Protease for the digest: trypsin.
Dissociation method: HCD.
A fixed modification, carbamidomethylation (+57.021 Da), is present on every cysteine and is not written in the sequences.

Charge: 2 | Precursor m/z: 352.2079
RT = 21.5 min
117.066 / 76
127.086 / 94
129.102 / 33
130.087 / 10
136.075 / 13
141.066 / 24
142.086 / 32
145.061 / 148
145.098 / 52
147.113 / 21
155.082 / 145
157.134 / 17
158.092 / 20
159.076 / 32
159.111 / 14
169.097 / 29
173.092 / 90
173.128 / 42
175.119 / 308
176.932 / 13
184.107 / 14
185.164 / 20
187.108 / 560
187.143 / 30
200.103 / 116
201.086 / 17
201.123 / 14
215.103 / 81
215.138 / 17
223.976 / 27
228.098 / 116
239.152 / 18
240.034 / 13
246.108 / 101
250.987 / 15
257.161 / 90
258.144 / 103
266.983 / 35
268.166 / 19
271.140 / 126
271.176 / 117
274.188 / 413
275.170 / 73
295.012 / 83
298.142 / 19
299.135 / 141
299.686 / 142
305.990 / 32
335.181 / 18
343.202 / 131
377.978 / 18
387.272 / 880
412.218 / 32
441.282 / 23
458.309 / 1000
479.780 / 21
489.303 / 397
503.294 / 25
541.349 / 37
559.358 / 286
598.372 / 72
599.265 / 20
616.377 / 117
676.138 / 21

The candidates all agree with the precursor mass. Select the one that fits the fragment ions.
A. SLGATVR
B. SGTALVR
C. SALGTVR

The answer is B.

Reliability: 99%
Annotation: 175.12 -> y1+ +R; 274.19 -> y2+ +V; 387.27 -> y3+ +L; 458.31 -> y4+ +A; 559.36 -> y5+ +T; 616.38 -> y6+ +G; 145.06 -> b2+ +SG; 246.11 -> b3+ +T; 158.09 -> y1-NH3+; 257.16 -> y2-NH3+; 441.28 -> y4-NH3+; 541.35 -> y5-H2O+; 271.18 -> y5-H2O++; 598.37 -> y6-H2O+; 299.69 -> y6-H2O++; 228.10 -> b3-H2O+; 299.14 -> b4-H2O+; 412.22 -> b5-H2O+; 117.07 -> a2+; 343.20 -> prec-H2O++; 141.07 -> GT-H2O internal; 145.10 -> TA-CO internal; 155.08 -> TA-H2O internal; 159.08 -> GT internal; 173.09 -> TA internal